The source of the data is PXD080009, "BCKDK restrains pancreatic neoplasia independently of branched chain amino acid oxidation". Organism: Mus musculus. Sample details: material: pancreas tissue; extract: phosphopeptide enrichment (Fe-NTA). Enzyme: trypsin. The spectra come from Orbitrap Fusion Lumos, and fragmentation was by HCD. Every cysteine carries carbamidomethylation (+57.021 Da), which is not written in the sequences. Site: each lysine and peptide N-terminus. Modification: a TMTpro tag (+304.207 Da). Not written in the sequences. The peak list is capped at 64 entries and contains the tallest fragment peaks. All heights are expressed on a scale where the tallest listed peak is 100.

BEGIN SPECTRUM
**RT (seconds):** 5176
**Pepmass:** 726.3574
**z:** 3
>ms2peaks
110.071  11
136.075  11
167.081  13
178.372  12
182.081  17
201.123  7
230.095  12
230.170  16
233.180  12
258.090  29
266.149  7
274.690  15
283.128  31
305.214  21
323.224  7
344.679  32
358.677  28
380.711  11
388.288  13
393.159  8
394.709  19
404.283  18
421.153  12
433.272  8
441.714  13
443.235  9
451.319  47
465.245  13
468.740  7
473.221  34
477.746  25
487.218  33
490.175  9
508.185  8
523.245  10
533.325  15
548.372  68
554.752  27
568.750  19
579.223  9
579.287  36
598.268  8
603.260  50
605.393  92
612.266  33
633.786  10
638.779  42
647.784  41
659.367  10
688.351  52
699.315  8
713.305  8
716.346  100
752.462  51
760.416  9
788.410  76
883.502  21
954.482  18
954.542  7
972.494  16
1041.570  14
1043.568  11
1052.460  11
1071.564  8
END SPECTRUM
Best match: CNHPCYSAMFGPK (0.99)
PTMs: only the fixed ones; Calculated mass: 2176.0513 Da; Mass error: -0.4 ppm; Bond coverage: 11 of 12; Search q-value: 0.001; Protein: Cysteine-rich protein 1 (Crip1, P63254); Peptide ends: one end was not made by the enzyme; Residues whose order the peaks leave open: P4-C5
Fragment ions:
y1 +K 451.319
y2 +P 548.372
y2^2 274.690
y3 +G 605.393
y4 +F 752.462
y5 +M 883.502
y6 +A 954.542
y7 +S 1041.570
b1 +C 465.245
b2 +N 579.287
b3 +H 716.346
b3^2 358.677
b5^2 +PC 487.218
b6^2 +Y 568.750
b7^2 +S 612.266
b8^2 +A 647.784
b9^2 +M 713.305
b3-NH3 699.315
b7-H2O^2 603.260
b8-H2O^2 638.779
a3 688.351
int(PC-CO) 230.095
int(PC) 258.090
int(PCY) 421.153
int(PCYS) 508.185
int(PCYSA) 579.223
H immonium 110.071
Y immonium 136.075
whole tag 305.214